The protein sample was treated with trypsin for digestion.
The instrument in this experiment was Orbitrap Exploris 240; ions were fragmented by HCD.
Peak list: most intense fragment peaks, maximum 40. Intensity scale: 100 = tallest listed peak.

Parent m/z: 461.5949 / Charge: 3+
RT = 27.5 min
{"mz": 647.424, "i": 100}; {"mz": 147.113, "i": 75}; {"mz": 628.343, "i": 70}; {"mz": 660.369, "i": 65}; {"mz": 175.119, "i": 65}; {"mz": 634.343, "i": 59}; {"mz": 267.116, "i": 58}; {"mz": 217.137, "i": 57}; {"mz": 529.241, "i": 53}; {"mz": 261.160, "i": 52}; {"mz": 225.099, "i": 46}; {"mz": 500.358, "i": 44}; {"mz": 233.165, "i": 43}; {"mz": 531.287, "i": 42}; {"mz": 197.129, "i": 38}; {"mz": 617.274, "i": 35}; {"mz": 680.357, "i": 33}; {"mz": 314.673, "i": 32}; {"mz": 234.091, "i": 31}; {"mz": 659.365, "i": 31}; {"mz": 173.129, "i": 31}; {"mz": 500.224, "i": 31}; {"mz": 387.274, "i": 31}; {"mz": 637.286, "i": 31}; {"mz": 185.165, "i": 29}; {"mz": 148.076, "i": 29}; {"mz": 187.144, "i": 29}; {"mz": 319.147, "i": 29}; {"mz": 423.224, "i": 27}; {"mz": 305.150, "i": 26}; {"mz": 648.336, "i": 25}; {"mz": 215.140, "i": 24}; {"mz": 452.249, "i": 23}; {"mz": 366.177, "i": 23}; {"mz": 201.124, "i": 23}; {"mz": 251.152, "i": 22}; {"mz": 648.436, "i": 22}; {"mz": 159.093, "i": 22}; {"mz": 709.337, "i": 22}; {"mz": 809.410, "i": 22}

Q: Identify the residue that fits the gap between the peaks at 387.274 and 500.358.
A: It works out to 113.084, which fits leucine or isoleucine (L/I) (residue mass 113.084).

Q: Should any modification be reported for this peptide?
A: Nope.

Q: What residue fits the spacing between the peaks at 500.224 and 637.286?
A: Gap of 137.062 observed, consistent with residue mass 137.059 for histidine (H).

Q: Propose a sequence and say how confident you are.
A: SHFQHVFIIVR - confident

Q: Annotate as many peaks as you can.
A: y(1) = 175.119, y(3) = 387.274, y(4) = 500.358, y(5) = 647.424, b(2) = 225.099, b(4) = 500.224, b(5) = 637.286, b(5)(2+) = 319.147

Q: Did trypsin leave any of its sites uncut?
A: No.

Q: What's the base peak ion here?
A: m/z: 647.424 | Ion: y(5) | Description: the last 5 residues (FIIVR), charge 1+